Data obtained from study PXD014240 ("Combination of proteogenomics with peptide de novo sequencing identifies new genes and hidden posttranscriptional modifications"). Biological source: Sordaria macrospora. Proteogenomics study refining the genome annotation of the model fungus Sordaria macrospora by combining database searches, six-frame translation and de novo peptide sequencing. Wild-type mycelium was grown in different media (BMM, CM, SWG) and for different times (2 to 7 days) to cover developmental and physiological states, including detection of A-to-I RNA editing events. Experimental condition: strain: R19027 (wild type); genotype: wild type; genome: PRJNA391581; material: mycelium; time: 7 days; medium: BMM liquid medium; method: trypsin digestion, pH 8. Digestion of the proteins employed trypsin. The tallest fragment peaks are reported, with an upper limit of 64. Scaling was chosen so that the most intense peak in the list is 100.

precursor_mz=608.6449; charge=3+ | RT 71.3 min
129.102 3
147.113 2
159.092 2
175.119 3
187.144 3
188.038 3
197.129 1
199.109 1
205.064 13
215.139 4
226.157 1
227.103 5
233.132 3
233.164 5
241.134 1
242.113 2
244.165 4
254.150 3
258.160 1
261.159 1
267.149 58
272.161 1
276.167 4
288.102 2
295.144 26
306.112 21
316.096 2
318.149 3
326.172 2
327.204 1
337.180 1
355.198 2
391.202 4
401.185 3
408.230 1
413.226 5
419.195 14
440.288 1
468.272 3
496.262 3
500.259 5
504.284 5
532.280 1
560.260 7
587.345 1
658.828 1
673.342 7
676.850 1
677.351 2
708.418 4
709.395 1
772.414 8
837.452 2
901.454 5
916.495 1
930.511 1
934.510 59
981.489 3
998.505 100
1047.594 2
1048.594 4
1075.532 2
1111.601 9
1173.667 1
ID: FFLTGM(ox)IPEVLM(ox)HTR (99%)
Modified residues: oxidation on M6 and oxidation on M12 | Formula: C83H130N20O22S2 | Calculated monoisotopic mass: 1822.9110 Da | Error: +1.0 ppm | Explained intensity: 85% | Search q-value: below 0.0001 | Organism: Sordaria macrospora | Residues whose order the peaks leave open: T4-M6
Fragment matches: 175.12 y1 | 187.14 internal-LT-28 | 197.13 internal-LT-18 | 199.11 internal-PE-28 | 205.06 internal-GM(ox) | 215.14 internal-LT | 227.10 internal-PE | 233.16 internal-FL-28 | 254.15 internal-LTG-18 | 258.16 y2-18 | 261.16 internal-FL | 267.15 a2 | 272.16 internal-LTG | 276.17 y2 | 288.10 internal-TGM(ox)-18 | 295.14 b2 | 306.11 internal-TGM(ox) | 318.15 internal-GM(ox)I | 326.17 internal-PEV | 337.18 y5^2 | 408.23 b3 | 413.23 y3 | 419.20 internal-LTGM(ox) | 496.26 y4-64 | 560.26 y4 | 673.34 y5 | 708.42 y6-64 | 772.41 y6 | 901.45 y7 | 934.51 y8-64 | 981.49 y8-17 | 998.51 y8 | 1047.59 y9-64 | 1111.60 y9